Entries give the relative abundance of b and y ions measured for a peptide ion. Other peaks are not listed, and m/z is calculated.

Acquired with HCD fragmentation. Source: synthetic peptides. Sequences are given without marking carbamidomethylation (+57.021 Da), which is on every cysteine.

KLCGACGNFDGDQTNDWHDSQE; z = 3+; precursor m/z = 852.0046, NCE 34
148.060 [77.9] (y1)
242.186 [25.4] (b2)
276.119 [20.5] (y2)
402.217 [44.0] (b3)
504.723 [22.4] (b9++)
530.276 [72.4] (b5)
562.237 [8.8] (b10++)
615.237 [85.4] (y5)
690.306 [54.6] (b6)
747.328 [35.0] (b7)
801.316 [37.8] (y6)
861.371 [100.0] (b8)
916.343 [23.7] (y7)
1008.439 [37.4] (b9)
1030.386 [38.1] (y8)
1123.466 [31.8] (b10)
1131.434 [30.4] (y9)
1295.514 [16.7] (b12)

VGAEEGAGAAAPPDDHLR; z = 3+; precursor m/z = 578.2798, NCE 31
157.097 [17.7] (b2)
175.119 [7.6] (y1)
228.134 [8.1] (b3)
328.162 [2.9] (y5++)
357.177 [4.4] (b4)
376.688 [9.7] (y6++)
425.214 [100.0] (y7++)
460.733 [7.2] (y8++)
496.251 [3.6] (y9++)
540.289 [8.9] (y4)
560.281 [3.9] (y11++)
614.278 [10.1] (b7)
624.310 [12.1] (y13++)
688.831 [4.1] (y14++)
742.337 [13.4] (b9)
752.369 [40.1] (y6)
813.374 [16.8] (b10)
849.421 [67.3] (y7)
884.411 [7.9] (b11)
920.458 [10.6] (y8)
991.496 [6.5] (y9)

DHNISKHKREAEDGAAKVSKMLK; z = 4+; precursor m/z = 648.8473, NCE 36
147.113 [83.0] (y1)
253.093 [100.0] (b2)
260.197 [24.8] (y2)
353.220 [6.1] (y6++)
367.136 [32.0] (b3)
391.237 [11.7] (y3)
417.267 [6.4] (y7++)
480.220 [10.2] (b4)
516.815 [14.2] (y10++)
539.929 [4.8] (b14+++)
563.608 [4.8] (b15+++)
587.287 [7.1] (b16+++)
606.364 [26.7] (y5)
623.326 [4.6] (b10++)
633.347 [6.8] (y17+++)
695.347 [5.7] (b6)
705.056 [9.8] (y19+++)
705.433 [33.1] (y6)
723.366 [14.1] (b12++)
742.751 [6.5] (y20+++)
778.397 [9.6] (b21+++)
833.528 [8.7] (y7)
844.909 [15.8] (b15++)
880.427 [19.7] (b16++)
944.475 [6.4] (b17++)

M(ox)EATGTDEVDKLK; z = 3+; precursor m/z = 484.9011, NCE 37
147.113 [100.0] (y1)
260.197 [55.2] (y2)
277.085 [47.3] (b2)
301.697 [9.1] (y5++)
348.122 [33.0] (b3)
388.292 [44.5] (y3)
449.170 [11.2] (b4)
474.256 [8.8] (y8++)
502.767 [10.4] (y9++)
503.319 [99.5] (y4)
553.290 [15.1] (y10++)
602.387 [56.8] (y5)
731.430 [29.6] (y6)
846.457 [38.5] (y7)
947.504 [9.4] (y8)
1004.526 [12.9] (y9)

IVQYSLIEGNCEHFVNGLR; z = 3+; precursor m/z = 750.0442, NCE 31
175.119 [25.4] (y1)
213.160 [53.2] (b2)
341.218 [67.2] (b3)
345.224 [14.7] (y3)
421.735 [5.7] (y7++)
459.267 [41.5] (y4)
504.282 [4.2] (b4)
558.336 [37.3] (y5)
566.272 [15.2] (y9++)
591.314 [3.1] (b5)
623.293 [17.3] (y10++)
651.804 [89.1] (y11++)
705.404 [64.0] (y6)
716.325 [86.3] (y12++)
772.867 [100.0] (y13++)
829.409 [43.6] (y14++)
842.463 [47.2] (y7)
872.925 [71.6] (y15++)
954.457 [59.0] (y16++)
971.506 [31.1] (y8)
1018.486 [20.3] (y17++)
1131.536 [19.5] (y9)
1245.579 [13.4] (y10)
1302.601 [48.8] (y11)
1431.643 [46.2] (y12)
1544.727 [4.1] (y13)

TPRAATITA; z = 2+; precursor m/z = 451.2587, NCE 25
191.103 [86.5] (y2)
199.108 [0.3] (b2)
249.145 [0.2] (b5++)
299.669 [3.0] (b6++)
304.187 [1.9] (y3)
355.209 [0.9] (b3)
356.211 [8.8] (b7++)
400.735 [0.5] (y8++)
405.234 [0.4] (y4)
406.735 [33.2] (b8++)
426.246 [0.5] (b4)
497.283 [5.9] (b5)
598.331 [31.4] (b6)
703.410 [0.4] (y7)
711.415 [100.0] (b7)
800.462 [0.3] (y8)
812.462 [8.9] (b8)

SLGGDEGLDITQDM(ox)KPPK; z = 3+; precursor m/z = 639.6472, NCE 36
147.113 [10.7] (y1)
171.113 [7.2] (y3++)
201.123 [45.4] (b2)
244.166 [30.5] (y2)
258.145 [6.0] (b3)
341.218 [100.0] (y3)
430.193 [2.0] (b5)
469.313 [9.4] (y4)
480.745 [6.0] (y8++)
537.287 [6.0] (y9++)
594.800 [5.5] (y10++)
616.257 [2.2] (b7)
616.349 [8.1] (y5)
651.342 [4.1] (y11++)
679.853 [5.1] (y12++)
731.376 [12.3] (y6)
744.374 [2.6] (y13++)
830.398 [3.6] (y15++)
858.909 [5.8] (y16++)
859.434 [17.2] (y7)
960.482 [27.2] (y8)
1073.566 [11.6] (y9)
1188.593 [15.2] (y10)
1301.677 [2.0] (y11)
1358.698 [2.5] (y12)

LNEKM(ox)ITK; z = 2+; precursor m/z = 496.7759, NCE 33
147.113 [100.0] (y1)
228.134 [44.3] (b2)
248.160 [37.9] (y2)
357.177 [11.4] (b3)
361.245 [11.8] (y3)
373.199 [2.9] (b6++)
383.212 [10.7] (y6++)
423.723 [4.2] (b7++)
440.234 [99.9] (y7++)
485.272 [8.0] (b4)
508.280 [17.4] (y4)
632.307 [15.6] (b5)
636.375 [29.4] (y5)
745.391 [10.8] (b6)
765.417 [44.1] (y6)
879.460 [26.8] (y7)